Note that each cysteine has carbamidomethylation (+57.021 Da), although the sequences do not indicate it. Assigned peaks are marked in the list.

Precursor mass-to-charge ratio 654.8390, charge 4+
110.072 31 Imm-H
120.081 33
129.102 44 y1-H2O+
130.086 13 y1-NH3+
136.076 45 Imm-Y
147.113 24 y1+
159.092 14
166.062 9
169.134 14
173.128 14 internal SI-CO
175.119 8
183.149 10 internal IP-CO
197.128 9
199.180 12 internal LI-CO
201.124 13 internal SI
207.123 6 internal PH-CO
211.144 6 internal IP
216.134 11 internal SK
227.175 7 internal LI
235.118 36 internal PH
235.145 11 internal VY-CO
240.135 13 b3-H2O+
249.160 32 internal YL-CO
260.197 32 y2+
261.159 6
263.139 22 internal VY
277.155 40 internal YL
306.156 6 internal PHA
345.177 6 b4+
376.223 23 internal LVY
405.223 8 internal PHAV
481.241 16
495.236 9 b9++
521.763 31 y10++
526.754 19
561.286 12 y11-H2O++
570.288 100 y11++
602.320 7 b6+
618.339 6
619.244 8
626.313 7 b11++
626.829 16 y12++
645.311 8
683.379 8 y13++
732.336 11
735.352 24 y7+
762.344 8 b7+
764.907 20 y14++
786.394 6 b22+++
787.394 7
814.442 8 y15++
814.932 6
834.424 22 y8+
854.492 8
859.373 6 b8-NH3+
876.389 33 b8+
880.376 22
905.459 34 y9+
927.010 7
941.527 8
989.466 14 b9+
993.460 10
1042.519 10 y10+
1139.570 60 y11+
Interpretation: GSISKECNLVYLIPHAVGSSEDLK
Confidence: 0.99
Formula: C114H186N30O38S | Share of listed intensity explained: 80% | Precursor neutral mass: 2615.327 Da

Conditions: Conditions of this sample: run type: standard. These are HCD spectra. These are synthetic peptides, not a digest.